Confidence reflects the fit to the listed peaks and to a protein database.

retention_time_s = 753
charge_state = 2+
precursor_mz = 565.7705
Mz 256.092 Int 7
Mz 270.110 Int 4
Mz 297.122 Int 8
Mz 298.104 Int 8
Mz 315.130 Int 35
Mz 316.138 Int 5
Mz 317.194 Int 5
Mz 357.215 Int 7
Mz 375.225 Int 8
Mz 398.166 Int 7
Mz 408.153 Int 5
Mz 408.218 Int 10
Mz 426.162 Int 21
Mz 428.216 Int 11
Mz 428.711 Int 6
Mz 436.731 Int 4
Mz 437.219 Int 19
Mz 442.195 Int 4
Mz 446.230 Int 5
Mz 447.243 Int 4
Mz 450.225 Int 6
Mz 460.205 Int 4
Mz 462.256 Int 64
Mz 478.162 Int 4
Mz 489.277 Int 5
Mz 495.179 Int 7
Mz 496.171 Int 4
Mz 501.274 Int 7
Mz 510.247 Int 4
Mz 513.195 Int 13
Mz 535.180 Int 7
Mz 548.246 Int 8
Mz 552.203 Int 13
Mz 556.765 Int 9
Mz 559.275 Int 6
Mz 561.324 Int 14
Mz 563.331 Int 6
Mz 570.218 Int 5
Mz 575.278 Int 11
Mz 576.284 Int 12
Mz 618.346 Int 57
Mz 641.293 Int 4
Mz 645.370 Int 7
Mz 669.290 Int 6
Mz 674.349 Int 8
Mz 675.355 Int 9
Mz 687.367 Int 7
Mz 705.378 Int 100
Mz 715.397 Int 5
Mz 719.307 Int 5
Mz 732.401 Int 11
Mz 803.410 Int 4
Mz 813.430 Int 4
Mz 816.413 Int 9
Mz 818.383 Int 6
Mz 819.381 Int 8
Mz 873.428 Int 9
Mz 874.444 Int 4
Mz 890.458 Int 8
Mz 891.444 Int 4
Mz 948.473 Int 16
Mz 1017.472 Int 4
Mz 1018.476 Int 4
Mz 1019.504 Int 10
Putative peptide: [Gln->pyro-Glu]-QEGQSGVSEVK - 99%
Molecular formula: C46H75N13O20
Mass error: +1.2 ppm
Explained intensity: 68%
Backbone bonds with an ion: 8 of 10
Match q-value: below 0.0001
From protein: Isocitrate dehydrogenase [NADP] (icd, Q1D6J3)
Labelled peaks:
- 705.38: y7
- 462.26: y4
- 618.35: y6
- 315.13: int(EGQ)
- 426.16: b4
- 437.22: y9-NH3++
- 561.32: y5
- 513.20: b5
- 552.20: b6-H2O
- 1019.50: y10
- 408.22: y8-H2O++
- 816.41: y8-NH3
- 556.77: precursor-H2O++
- 873.43: y9-NH3
- 297.12: int(EGQ-H2O)
- 298.10: b3
- 375.23: y3
- 890.46: y9
- 687.37: y7-H2O
- 495.18: b5-H2O
- 357.22: y3-H2O
- 398.17: a4
- 669.29: b7
- 570.22: b6
- 408.15: b4-H2O
- 270.11: a3
- 641.29: a7
- 436.73: y9-H2O++
- 496.17: b5-NH3
Likely interfering peptide: YGRPGATDAQVEEAAR (3+), giving y3 317.19, y5 575.28, y6 674.35, b8 818.38, b10 1017.47

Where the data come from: The sample under study is from Myxococcus xanthus DK 1622. Conditions of this sample: strain: DK1622 background; material: cells. Digested with trypsin. Run on Orbitrap Exploris 480, fragmented with HCD.